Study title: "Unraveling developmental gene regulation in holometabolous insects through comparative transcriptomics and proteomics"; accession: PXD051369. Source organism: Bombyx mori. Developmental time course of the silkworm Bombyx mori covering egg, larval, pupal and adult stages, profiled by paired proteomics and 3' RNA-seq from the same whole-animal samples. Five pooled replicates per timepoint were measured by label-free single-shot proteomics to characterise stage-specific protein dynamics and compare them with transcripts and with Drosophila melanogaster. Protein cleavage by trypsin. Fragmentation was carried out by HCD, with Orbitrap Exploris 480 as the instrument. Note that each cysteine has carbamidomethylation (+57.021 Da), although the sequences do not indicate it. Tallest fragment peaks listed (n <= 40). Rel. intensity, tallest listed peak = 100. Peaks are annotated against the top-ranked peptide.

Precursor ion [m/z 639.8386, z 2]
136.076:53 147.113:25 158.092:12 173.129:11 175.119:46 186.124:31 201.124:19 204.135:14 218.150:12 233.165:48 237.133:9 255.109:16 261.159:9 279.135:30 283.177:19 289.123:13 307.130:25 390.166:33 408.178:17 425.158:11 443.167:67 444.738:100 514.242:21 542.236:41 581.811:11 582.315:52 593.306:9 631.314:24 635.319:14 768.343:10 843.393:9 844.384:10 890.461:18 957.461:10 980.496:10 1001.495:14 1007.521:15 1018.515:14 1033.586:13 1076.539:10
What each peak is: [(147.11, "y1"), (218.15, "y2"), (890.46, "y8"), (1018.52, "y9"), (261.16, "b2"), (201.12, "y2-NH3"), (1001.50, "y9-NH3"), (233.17, "a2")]
Top hit: FIQSNTQELAK (90%)
Modified residues: none; Molecular formula: C56H91N15O19; Calculated mass: 1277.6616 Da; Share of listed intensity explained: 17%; Backbone bonds with an ion: 4 of 10; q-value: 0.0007; Neutral mass: 1277.663 Da; Residues the ladder does not order: F1-I2, S4-L9